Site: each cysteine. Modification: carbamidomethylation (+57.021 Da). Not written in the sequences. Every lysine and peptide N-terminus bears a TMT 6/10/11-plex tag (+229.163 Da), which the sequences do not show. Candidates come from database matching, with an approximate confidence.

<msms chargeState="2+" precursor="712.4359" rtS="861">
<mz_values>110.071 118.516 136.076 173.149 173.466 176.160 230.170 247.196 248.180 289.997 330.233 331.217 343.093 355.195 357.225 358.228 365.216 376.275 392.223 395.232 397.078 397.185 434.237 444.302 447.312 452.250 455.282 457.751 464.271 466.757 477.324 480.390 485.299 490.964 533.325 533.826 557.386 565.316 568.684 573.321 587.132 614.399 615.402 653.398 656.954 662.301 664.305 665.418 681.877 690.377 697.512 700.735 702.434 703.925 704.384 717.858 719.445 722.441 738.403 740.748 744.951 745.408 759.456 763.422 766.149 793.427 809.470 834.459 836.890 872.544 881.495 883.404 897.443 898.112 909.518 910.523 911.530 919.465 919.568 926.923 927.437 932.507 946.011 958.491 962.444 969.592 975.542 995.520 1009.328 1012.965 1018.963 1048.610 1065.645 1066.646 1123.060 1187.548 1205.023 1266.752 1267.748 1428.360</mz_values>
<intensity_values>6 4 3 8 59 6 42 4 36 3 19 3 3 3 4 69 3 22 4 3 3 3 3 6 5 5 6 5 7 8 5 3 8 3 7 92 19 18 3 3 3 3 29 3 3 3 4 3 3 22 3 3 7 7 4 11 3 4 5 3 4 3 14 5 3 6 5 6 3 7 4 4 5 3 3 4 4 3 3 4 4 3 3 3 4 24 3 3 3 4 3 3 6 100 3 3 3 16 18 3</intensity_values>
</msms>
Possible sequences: {"QPPLGSPAAK": 0.99}
Modifications: only the fixed ones | Molecular formula: C59[13C]8H112N14[15N]2O17 | Precursor error: -2.0 ppm | Explained intensity: 50% | Backbone bonds with an ion: 8 of 9 | Protein match: Uracil-DNA glycosylase (UNG1, G0SCJ1) | Protein's organism: Chaetomium thermophilum | Order not fixed by the main ion series: P7-A8
Ions assigned: 376.275 = y1; 447.312 = y2; 615.402 = y4; 702.434 = y5; 759.456 = y6; 872.544 = y7; 969.592 = y8; 485.299 = y8^2+; 1066.646 = y9; 533.826 = y9^2+; 358.228 = b1; 455.282 = b2; 665.418 = b4; 722.441 = b5; 809.470 = b6; 330.233 = a1; 703.925 = prec-NH3^2+; 355.195 = int PLGS; 365.216 = int PPLG; 452.250 = int PPLGS; 230.170 = whole tag

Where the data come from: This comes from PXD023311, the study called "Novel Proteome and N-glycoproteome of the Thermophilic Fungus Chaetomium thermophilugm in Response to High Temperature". Species: Thermochaetoides thermophila. Conditions of this sample: strain: CGMCC 3.17990; material: mycelium; medium: CCM medium; time: 3 days growth; temperature: 30, 50 and 55 °C mixed in one TMT set; fraction: 15. The peptides come from proteins digested with trypsin. Mass spectrometer: Q Exactive Plus. Fragmentation method: HCD.